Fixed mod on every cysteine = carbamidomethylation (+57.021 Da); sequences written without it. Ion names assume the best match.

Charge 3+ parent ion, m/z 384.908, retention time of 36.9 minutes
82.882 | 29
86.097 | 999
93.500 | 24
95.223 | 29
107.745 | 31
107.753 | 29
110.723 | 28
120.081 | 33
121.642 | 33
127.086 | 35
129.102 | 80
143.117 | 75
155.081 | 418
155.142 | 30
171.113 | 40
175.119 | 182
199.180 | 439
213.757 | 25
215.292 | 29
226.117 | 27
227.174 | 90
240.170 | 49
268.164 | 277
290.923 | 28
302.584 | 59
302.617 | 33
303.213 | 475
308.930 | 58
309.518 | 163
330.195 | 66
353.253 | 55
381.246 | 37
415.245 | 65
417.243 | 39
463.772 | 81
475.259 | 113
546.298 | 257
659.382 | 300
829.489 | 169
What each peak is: 175.119 y1+ | 303.213 y2+ | 475.259 y4+ | 546.298 y5+ | 659.382 y6+ | 330.195 y6++ | 829.489 y8+ | 415.245 y8++ | 463.772 y9++ | 309.518 y9+++ | 227.174 b2+ | 381.246 b4+ | 199.180 a2+ | 353.253 a4+ | 127.086 internal PG-CO | 143.117 internal GI-CO | 155.081 internal PG | 171.113 internal GI | 268.164 internal LPG | 86.097 immonium L/I
Call: ILPGILAGDKR
Posterior probability: 0.99
Calculated mass: 1151.7026 Da
Intensity explained: 86%
Order not fixed by the main ion series: G8-D9

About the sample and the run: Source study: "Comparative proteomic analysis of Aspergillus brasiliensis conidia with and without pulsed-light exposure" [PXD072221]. This one is from Aspergillus brasiliensis CBS 101740. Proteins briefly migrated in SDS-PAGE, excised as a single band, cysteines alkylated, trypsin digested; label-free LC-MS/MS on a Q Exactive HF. Sample details: strain: CBS 101740; material: conidia; treatment: untreated control; dose: 0 J/cm2. Proteolysis was carried out with trypsin. Data were collected on Q Exactive HF.